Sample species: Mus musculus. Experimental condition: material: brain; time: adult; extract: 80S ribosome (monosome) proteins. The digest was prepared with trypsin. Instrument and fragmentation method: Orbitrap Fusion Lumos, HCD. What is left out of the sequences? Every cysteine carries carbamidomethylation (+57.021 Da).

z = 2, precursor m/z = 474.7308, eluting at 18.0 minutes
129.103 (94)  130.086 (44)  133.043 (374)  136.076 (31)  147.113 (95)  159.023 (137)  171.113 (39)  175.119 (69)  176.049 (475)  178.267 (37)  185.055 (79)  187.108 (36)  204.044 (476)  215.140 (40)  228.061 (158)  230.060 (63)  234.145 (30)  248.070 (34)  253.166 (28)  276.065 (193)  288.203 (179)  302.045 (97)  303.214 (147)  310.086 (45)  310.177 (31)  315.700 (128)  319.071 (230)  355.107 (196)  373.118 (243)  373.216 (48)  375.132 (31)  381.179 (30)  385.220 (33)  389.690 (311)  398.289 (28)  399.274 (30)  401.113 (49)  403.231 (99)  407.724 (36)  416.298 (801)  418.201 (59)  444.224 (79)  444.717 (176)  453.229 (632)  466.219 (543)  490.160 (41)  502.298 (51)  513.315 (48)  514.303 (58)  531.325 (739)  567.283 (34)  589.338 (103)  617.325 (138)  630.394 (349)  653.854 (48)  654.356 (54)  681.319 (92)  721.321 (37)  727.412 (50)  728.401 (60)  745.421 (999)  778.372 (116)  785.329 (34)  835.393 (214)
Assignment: [Carbamyl]-CDVDIRK
Assignment confidence: 0.90
Modifications: carbamylation on the N-terminus; Chemical formula: C37H65N13O14S; Calculated mass: 947.4495 Da; Error: -2.5 ppm; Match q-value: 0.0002
Identified fragments:
  147.113 y1
  303.214 y2
  416.298 y3
  531.325 y4
  630.394 y5
  315.700 y5(2+)
  745.421 y6
  373.216 y6(2+)
  204.044 b1
  319.071 b2
  129.103 y1-H2O
  130.086 y1-NH3
  398.289 y3-H2O
  399.274 y3-NH3
  513.315 y4-H2O
  514.303 y4-NH3
  727.412 y6-H2O
  728.401 y6-NH3
  785.329 b6-NH3
  176.049 a1
  466.219 precursor-NH3(2+)
  385.220 internal DIR
  133.043 imm(C(cam))